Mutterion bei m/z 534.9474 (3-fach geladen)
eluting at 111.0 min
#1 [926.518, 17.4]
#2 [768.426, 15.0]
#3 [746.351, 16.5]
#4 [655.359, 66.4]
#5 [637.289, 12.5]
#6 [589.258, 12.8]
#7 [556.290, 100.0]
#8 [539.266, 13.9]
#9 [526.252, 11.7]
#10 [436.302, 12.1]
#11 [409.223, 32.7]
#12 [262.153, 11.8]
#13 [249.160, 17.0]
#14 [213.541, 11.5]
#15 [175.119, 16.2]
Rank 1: YLSNQASALVFFSR, 99%
Mods: none
Monoisotopic mass: 1601.8202 Da
Precursor error: +0.1 ppm
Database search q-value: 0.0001
Organism: Mus musculus
Observed mass: 1601.820 Da
Residues the ladder does not order: Y1-A6, S7-L9
Peak assignments:
#1 [926.518, 17.4] y8
#2 [768.426, 15.0] ?
#3 [746.351, 16.5] b7-H2O
#4 [655.359, 66.4] y5
#5 [637.289, 12.5] ?
#6 [589.258, 12.8] b5-NH3
#7 [556.290, 100.0] y4
#8 [539.266, 13.9] y4-NH3
#9 [526.252, 11.7] ?
#10 [436.302, 12.1] ?
#11 [409.223, 32.7] y3
#12 [262.153, 11.8] y2
#13 [249.160, 17.0] a2
#14 [213.541, 11.5] ?
#15 [175.119, 16.2] y1

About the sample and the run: The sample was sourced from Mus musculus. The peptides result from digestion with trypsin. Note that the data were acquired on Orbitrap Exploris 480 with HCD fragmentation.